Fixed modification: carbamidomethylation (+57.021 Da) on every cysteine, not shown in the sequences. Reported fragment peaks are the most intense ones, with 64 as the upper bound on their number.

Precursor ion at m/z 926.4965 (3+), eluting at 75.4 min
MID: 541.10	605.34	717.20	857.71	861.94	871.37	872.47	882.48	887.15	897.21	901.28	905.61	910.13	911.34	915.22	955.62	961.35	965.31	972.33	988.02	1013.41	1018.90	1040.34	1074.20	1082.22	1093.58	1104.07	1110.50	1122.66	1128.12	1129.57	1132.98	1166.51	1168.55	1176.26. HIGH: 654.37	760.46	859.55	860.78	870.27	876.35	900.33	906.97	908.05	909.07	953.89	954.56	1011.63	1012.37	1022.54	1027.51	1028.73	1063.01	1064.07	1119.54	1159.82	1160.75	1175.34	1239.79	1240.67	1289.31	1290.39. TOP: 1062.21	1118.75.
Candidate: AQVEIITDGEEPAEMIQVLGPKPALK selected as M+1
Conf.: 0.75
Other possibilities: none
Neutral mass: 2776.468 Da (M+1 peak)
Explained peaks: 953.89 is y18 2+; 1011.63 is y19 2+; 1062.21 is y20 2+; 1118.75 is y21 2+; 1239.79 is y23 2+; 1289.31 is y24 2+; 654.37 is b6; 905.61 is y9-NH3; 1168.55 is b11-NH3; 1175.34 is y22 2+ or b22 2+

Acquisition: Digested with trypsin. Fragmented using CID. Low-resolution MS/MS; allow 0.5 m/z on fragment masses.